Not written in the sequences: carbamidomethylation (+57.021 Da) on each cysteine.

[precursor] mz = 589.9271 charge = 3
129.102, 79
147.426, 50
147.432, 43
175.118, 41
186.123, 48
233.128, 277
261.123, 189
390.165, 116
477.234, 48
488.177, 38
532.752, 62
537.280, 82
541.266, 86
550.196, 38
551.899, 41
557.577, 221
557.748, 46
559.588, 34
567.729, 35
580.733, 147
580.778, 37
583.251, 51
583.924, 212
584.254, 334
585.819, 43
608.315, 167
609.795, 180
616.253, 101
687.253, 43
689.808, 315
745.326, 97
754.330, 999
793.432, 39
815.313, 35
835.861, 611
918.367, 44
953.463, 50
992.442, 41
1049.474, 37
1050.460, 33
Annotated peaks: 175.118 -> y1+ +R | 537.280 -> y4+ +FSQ | 608.315 -> y5+ +A | 793.432 -> y7+ +GK | 953.463 -> y8+ +C | 477.234 -> y8++ | 541.266 -> y9++ +Q | 609.795 -> y10++ +H | 689.808 -> y11++ +C | 754.330 -> y12++ +E | 835.861 -> y13++ +Y | 557.577 -> y13+++ | 261.123 -> b2+ +PY | 390.165 -> b3+ +E | 550.196 -> b4+ +C | 687.253 -> b5+ +H | 815.313 -> b6+ +Q | 488.177 -> b7++ +C | 580.733 -> b9++ +GK | 616.253 -> b10++ +A | 532.752 -> y9-NH3++ | 745.326 -> y12-H2O++ | 233.128 -> a2+ | 583.924 -> precursor-H2O+++ | 584.254 -> precursor-NH3+++ | 186.123 -> internal GK
Peptide candidates:
  PYECHQCGKAFSQR (0.99)
PTMs: only the fixed ones; Elemental formula: C74H110N24O23S2; Mass error: -1.3 ppm

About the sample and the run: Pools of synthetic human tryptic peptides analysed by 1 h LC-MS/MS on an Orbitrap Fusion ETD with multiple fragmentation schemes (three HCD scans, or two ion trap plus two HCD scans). Recorded for this sample: run type: standard. MS2 fragmentation method: HCD. Material: synthetic peptides.